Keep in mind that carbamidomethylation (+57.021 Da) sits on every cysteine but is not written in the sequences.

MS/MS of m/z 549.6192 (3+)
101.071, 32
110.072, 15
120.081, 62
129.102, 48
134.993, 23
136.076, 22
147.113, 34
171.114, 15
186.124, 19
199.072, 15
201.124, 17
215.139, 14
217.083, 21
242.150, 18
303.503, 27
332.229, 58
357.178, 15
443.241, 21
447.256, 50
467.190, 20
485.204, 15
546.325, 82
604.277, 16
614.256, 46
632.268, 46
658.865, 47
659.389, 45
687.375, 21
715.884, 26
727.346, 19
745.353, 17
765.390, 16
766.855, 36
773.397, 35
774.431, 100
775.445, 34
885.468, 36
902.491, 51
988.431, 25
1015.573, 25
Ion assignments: y1 147.113, y3 332.229, y4 447.256, y7 774.431, y8 902.491, y9 1015.573, y12^2 658.865, y13^2 687.375, y14^2 715.884, y15^2 773.397, b2 217.083, b6 485.204, b7 632.268, b8 745.353, b10 988.431, y1-H2O 129.102, y8-NH3 885.468, y8-NH3^2 443.241, b2-H2O 199.072, b6-H2O 467.190, b7-H2O 614.256, b8-H2O 727.346, a7 604.277, internal GK 186.124, internal LQ 242.150, internal LQD 357.178, Q immonium 101.071, F immonium 120.081
First choice: TN(deam)GGPGFLQDVLDGKK, probability 98%
Mods: deamidation on N2
Theoretical neutral mass: 1645.8312 Da
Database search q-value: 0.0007
Measured neutral mass: 1645.836 Da
Order taken from the database: P5-G6, V11-L12, G14-K15

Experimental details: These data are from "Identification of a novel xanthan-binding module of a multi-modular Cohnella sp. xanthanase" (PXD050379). The biological material was derived from Cohnella sp. Experimental condition: strain: 56 VKM B-36720; genome: JAZDQE000000000; material: culture supernatant (secretome); extract: in-gel tryptic digest. Digestion of the proteins employed trypsin. Spectra were acquired by HCD fragmentation; the instrument was Q Exactive HF.